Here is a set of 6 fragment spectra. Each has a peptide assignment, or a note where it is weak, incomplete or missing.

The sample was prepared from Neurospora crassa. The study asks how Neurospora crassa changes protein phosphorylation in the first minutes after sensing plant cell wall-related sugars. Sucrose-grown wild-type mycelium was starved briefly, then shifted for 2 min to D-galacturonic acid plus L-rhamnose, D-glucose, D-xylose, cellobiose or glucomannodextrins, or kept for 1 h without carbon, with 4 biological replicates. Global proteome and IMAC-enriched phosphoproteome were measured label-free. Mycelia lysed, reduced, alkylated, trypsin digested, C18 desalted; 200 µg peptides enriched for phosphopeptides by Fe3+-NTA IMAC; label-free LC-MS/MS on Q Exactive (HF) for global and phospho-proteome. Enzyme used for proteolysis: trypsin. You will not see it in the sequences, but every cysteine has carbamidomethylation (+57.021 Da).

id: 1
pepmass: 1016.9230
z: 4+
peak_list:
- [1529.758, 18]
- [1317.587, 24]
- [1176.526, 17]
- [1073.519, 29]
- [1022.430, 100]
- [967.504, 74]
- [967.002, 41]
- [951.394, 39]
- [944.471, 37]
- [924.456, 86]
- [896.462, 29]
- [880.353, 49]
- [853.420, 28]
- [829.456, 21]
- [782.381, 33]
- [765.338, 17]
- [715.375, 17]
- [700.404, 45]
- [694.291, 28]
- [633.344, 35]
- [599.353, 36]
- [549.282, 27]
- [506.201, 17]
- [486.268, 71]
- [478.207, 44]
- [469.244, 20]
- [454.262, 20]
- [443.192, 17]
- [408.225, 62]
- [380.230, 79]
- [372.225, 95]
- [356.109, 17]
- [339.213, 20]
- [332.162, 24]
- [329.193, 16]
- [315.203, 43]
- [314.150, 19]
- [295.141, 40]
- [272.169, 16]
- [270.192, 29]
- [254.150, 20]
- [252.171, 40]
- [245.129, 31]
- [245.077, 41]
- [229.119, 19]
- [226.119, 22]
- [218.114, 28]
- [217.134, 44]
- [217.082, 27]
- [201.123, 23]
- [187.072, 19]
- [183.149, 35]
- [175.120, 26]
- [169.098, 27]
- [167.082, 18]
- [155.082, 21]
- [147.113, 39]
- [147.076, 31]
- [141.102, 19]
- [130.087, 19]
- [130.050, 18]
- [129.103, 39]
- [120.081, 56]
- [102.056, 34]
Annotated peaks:
y1 +K	147.11
y3 +PA	315.20
y4 +G	372.23
y5 +N	486.27
y6 +L	599.35
y7 +T	700.40
y8 +E	829.46
y9 +D	944.47
y10 +E	1073.52
y12 +DE	1317.59
b2 +RL	270.19
b6	694.29
b7 +A	765.34
b8 +D	880.35
b9 +A	951.39
b10 +A	1022.43
y1-H2O	129.10
y1-NH3	130.09
y2-NH3	201.12
y5-NH3	469.24
b3-H3PO4	339.21
b8-H3PO4	782.38
b9-H3PO4	853.42
b10-H3PO4	924.46
int. AP-CO	141.10
int. GP	155.08
int. AP	169.10
int. GE	187.07
int. ED-CO	217.08
int. PF-CO	217.13
int. GPA	226.12
int. DL	229.12
int. ED	245.08
int. PF	245.13
imm. E	102.06
imm. F	120.08
Likeliest peptide: RLS[Phospho]AGEADAAPFS[Phospho]ENGPAGDDLSDLEDEEDETLNGPAK as its M+2 isotope
P(correct): 0.45
Not ruled out: RLS[Phospho]AGEADAAPFSENGPAGDDLS[Phospho]DLEDEEDETLNGPAK as its M+2 isotope [0.30]; RLS[Phospho]AGEADAAPFS[Phospho]EN[Deamidated]GPAGDDLSDLEDEEDETLNGPAK as its M+1 isotope [0.15]

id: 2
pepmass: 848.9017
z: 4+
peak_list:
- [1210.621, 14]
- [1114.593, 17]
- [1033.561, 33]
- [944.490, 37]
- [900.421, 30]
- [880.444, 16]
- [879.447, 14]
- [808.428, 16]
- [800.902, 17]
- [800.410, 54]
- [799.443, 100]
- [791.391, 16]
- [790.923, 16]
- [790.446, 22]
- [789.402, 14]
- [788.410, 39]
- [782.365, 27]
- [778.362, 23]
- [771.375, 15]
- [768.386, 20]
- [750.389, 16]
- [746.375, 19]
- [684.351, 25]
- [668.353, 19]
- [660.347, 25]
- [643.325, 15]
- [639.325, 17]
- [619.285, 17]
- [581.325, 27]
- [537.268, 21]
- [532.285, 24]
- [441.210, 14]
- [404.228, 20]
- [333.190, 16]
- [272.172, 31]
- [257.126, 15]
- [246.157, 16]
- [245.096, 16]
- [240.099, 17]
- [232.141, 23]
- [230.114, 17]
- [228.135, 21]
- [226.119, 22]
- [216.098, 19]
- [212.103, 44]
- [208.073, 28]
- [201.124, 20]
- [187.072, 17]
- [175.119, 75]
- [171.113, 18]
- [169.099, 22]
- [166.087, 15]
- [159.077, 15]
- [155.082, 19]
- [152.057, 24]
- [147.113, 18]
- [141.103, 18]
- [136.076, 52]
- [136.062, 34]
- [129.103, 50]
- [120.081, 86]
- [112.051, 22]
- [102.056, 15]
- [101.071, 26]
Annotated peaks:
y1 +R	175.12
y2 +G	232.14
y3 +T	333.19
y4 +A	404.23
y5 +Q	532.29
y6 +Q	660.35
y7 +Q	788.41
y9 +GV	944.49
y11 +GL	1114.59
y12(2+) +Y	639.33
y6-NH3	643.33
y7-NH3	771.38
int. ATG-H2O	212.10
int. GLG	228.14
int. ATG	230.11
imm. Q	101.07
imm. F	120.08
imm. Y	136.08
Likeliest peptide: GNNGLTAAAS[Phospho]PTTQSTQQFSAYGLGVQQQATGR as its M+2 isotope
P(correct): 0.40
Not ruled out: GNNGLT[Phospho]AAASPTTQSTQQFSAYGLGVQQQATGR as its M+2 isotope [0.20]; GNNGLTAAASPTTQSTQQFSAY[Phospho]GLGVQQQATGR as its M+2 isotope [0.15]; anything else [0.25]
The site of the modification is ambiguous.

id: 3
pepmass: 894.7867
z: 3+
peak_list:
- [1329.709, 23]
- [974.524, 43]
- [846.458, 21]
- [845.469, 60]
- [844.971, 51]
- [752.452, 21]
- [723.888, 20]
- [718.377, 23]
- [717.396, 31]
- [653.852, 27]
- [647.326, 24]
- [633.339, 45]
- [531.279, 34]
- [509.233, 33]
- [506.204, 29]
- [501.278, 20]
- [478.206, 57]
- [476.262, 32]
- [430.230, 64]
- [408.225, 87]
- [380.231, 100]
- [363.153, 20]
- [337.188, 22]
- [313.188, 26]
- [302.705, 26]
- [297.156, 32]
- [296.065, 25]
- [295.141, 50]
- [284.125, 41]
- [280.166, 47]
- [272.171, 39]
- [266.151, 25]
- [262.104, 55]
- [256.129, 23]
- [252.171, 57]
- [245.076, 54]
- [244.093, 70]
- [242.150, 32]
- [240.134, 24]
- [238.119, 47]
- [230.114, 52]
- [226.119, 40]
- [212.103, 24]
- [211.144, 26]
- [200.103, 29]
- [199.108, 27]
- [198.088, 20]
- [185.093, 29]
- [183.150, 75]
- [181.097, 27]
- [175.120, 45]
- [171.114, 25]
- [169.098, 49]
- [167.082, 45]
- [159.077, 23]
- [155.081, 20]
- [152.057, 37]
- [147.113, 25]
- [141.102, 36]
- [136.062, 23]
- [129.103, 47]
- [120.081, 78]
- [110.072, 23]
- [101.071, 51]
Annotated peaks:
y1 +R	175.12
y2 +P	272.17
y5(2+) +SIS	280.17
y7 +TG	717.40
y10 +GSL	974.52
b5	506.20
b2-H3PO4	167.08
b3-H3PO4	266.15
b4-H3PO4	337.19
b5-H3PO4	408.23
a5	478.21
imm. H	110.07
Likeliest peptide: S[Phospho]PVAALSHPASIAAPASVGSLTGSISPR as its M+1 isotope
P(correct): 0.90
Elemental formula: C113H190N33O40P
Order not fixed by the main ion series: S1-A5, L6-V18, G19-L21, T22-G23, S24-S26

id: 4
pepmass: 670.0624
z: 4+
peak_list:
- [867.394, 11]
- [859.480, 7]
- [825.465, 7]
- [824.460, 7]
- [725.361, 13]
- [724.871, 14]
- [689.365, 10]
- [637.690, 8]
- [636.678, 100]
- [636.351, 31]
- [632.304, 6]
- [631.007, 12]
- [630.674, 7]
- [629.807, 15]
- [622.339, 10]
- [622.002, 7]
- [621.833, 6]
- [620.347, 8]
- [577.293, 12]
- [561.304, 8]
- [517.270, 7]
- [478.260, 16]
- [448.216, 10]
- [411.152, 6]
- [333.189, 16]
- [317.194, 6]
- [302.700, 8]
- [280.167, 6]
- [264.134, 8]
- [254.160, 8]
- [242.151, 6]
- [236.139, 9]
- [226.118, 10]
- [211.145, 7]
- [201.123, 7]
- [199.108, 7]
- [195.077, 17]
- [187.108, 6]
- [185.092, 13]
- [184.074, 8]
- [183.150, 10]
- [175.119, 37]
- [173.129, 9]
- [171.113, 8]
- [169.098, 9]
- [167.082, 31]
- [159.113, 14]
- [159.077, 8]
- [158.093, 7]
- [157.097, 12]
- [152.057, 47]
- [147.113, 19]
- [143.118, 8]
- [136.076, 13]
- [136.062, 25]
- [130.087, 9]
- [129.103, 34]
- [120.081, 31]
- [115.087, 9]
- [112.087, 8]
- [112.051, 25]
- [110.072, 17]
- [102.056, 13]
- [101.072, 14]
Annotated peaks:
y1 +K	147.11
y8	825.47
y11(2+) +PAC	577.29
y14(2+) +PPT	724.87
b2 +LS	201.12
y1-H2O	129.10
y1-NH3	130.09
a2	173.13
imm. Q	101.07
imm. H	110.07
Likeliest peptide: LSAHQS[Phospho]N[Deamidated]GAPSPPPTPACSGHQLGVK as its M+1 isotope
P(correct): 0.35
Not ruled out: anything else [0.65]

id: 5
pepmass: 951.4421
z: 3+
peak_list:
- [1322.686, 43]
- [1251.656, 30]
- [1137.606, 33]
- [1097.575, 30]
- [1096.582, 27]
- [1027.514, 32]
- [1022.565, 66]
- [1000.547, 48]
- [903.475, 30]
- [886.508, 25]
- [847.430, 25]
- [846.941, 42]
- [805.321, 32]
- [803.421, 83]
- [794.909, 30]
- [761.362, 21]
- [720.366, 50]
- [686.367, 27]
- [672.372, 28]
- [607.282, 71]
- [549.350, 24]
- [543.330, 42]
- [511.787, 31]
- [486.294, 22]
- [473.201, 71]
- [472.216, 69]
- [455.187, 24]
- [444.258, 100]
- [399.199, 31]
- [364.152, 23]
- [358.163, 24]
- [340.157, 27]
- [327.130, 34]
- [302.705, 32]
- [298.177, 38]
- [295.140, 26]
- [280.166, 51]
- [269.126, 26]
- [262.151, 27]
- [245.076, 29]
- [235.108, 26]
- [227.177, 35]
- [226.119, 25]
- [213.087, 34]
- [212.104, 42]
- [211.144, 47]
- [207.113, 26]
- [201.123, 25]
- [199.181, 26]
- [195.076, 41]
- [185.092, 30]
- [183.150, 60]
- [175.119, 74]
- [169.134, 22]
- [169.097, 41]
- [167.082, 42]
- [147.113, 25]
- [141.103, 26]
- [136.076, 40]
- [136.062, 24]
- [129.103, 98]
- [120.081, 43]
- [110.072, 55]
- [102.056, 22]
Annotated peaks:
y1 +K	147.11
y4 +PEL	486.29
y7 +EST	803.42
y1-H2O	129.10
b2-H3PO4	169.10
imm. E	102.06
Likeliest peptide: S[Phospho]VADAAEAVETVAEPDSQVVESTPELK as its M+1 isotope
P(correct): 0.30
Not ruled out: LSRPGSSHQS[Phospho]HESLGASSNHGSRPGSR [0.25]; anything else [0.45]

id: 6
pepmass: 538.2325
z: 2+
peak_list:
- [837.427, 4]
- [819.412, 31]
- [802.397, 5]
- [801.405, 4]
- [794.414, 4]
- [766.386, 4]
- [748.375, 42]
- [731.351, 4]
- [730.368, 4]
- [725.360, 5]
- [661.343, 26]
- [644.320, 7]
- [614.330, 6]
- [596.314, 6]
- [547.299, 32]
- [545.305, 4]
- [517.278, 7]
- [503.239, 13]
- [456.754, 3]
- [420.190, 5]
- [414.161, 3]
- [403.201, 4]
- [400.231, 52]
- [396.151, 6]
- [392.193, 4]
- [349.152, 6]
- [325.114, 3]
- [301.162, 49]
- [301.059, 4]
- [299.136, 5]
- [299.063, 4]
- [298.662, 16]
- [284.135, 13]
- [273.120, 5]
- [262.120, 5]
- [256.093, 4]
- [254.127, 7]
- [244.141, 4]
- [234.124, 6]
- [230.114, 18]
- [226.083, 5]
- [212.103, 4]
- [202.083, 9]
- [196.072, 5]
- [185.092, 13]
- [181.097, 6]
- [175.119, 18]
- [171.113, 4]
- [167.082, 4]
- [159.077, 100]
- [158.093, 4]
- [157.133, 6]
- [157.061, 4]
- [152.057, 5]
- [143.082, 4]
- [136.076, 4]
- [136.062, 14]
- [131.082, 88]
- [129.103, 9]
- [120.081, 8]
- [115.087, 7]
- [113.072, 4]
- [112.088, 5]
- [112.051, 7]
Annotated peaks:
y1 +R	175.12
b2 +SA	159.08
b3 +A	230.11
y1-NH3	158.09
y2-H3PO4	244.14
y3-H3PO4	301.16
y4-H3PO4	400.23
y5-H3PO4	547.30
y6-H3PO4	661.34
y7-H3PO4	748.38
y8-H3PO4	819.41
b3-H2O	212.10
b4-H2O	299.14
b5-NH3	414.16
a2	131.08
int. AA-CO	115.09
int. AA	143.08
int. SN	202.08
int. NF-CO	234.12
int. NF	262.12
int. ASN	273.12
int. SNF	349.15
int. ASNF	420.19
imm. R-NH3	112.09
imm. F	120.08
Likeliest peptide: SAASNFVGS[Phospho]R
P(correct): 0.99
Elemental formula: C41H67N14O18P
Order not fixed by the main ion series: S1-A2, S4-S9